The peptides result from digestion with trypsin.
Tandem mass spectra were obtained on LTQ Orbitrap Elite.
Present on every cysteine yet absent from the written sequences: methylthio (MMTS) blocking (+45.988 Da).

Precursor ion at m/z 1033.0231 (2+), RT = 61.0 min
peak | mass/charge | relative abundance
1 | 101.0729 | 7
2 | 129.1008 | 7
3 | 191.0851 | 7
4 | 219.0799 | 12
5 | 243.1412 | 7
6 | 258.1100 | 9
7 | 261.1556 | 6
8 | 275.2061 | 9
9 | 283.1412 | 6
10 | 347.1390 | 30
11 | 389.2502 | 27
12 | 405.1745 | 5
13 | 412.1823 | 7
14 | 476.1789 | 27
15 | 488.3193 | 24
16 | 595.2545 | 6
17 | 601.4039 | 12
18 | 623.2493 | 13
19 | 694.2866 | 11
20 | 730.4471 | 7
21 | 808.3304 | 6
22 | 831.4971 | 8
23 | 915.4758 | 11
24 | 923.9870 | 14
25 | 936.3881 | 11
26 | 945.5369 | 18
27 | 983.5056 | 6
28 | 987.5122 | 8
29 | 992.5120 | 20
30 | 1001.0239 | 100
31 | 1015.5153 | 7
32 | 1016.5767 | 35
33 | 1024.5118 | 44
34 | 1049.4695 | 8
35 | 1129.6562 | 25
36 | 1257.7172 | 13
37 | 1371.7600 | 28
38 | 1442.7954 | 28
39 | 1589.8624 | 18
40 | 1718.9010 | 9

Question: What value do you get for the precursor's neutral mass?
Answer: 2064.032 Da [(m/z − 1.00728) × 2].

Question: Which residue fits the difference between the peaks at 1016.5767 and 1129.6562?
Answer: The residue mass of leucine or isoleucine (L/I) is 113.0841, which matches the gap of 113.0795.

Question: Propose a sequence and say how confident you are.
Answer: M[+15.9949]AQEFANQLANTEIVNKK
Reliability: very high, 99%

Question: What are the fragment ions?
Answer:
- 275.2061: y2
- 389.2502: y3
- 488.3193: y4
- 601.4039: y5
- 730.4471: y6
- 831.4971: y7
- 945.5369: y8
- 1016.5767: y9
- 1129.6562: y10
- 1257.7172: y11
- 1371.7600: y12
- 1442.7954: y13
- 1589.8624: y14
- 1718.9010: y15
- 923.9870: y16++
- 219.0799: b2
- 347.1390: b3
- 476.1789: b4
- 623.2493: b5
- 694.2866: b6
- 808.3304: b7
- 936.3881: b8
- 1049.4695: b9
- 129.1008: y1-H2O
- 915.4758: y16-NH3++
- 283.1412: b3-CH4SO
- 412.1823: b4-CH4SO
- 191.0851: a2
- 595.2545: a5
- 1001.0239: p-CH4SO++
- 1024.5118: p-NH3++
- 258.1100: QE internal
- 405.1745: QEF internal

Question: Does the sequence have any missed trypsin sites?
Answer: 1: after K17.

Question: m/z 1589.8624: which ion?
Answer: The signal at m/z 1589.8624 is annotated y14: the last 14 residues (FANQLANTEIVNKK), charge 1+.